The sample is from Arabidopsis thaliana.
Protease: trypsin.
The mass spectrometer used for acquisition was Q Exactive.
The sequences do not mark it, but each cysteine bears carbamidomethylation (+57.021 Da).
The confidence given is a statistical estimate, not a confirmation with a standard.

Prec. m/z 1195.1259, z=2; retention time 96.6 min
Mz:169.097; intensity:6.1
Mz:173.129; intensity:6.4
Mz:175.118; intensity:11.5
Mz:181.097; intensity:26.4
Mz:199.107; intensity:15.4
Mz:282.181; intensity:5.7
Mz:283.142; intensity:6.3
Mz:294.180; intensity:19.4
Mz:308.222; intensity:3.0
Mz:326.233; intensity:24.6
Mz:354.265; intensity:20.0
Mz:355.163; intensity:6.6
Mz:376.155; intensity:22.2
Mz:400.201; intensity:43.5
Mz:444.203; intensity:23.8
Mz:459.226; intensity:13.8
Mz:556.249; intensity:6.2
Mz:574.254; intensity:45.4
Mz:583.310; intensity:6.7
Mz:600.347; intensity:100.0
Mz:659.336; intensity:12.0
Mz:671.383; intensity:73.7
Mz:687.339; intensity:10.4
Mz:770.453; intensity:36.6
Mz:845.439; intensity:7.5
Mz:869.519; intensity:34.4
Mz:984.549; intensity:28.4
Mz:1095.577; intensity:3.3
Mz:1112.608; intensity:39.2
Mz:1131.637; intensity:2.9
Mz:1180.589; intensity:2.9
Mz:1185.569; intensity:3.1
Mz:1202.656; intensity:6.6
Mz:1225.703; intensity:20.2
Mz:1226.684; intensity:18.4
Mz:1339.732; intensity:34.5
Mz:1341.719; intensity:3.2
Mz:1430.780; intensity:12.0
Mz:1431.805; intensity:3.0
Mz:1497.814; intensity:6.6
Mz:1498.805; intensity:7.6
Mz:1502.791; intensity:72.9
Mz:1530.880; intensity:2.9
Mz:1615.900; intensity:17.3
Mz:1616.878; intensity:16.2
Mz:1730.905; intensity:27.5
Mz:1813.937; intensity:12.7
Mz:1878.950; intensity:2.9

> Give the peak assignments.
internal-AP (169.10); a2 (173.13); y1 (175.12); internal-PT-H2O (181.10); internal-PT (199.11); internal-IM[+15.9949]D (376.16); internal-PTIM[+15.9949] (459.23); internal-PTIM[+15.9949]D (574.25); y5-NH3 (583.31); y5 (600.35); b6 (659.34); y6 (671.38); internal-PTIM[+15.9949]DI (687.34); y7 (770.45); y8 (869.52); y9 (984.55); y10-NH3 (1095.58); y10 (1112.61); y11 (1225.70); y12 (1339.73); y13 (1502.79); y14 (1615.90); y15 (1730.91); y16-CH4SO (1813.94)

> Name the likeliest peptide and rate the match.
SIPTIM[+15.9949]DIYNLQDVVAPSQLR (99%)

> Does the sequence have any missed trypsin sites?
No, none.

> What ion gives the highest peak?
m/z 600.347 represents y5, namely the last 5 residues (PSQLR), charge 1+.

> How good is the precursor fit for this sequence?
With a calculated m/z of 1195.1252, the error comes to +0.6 ppm.

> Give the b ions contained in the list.
b6.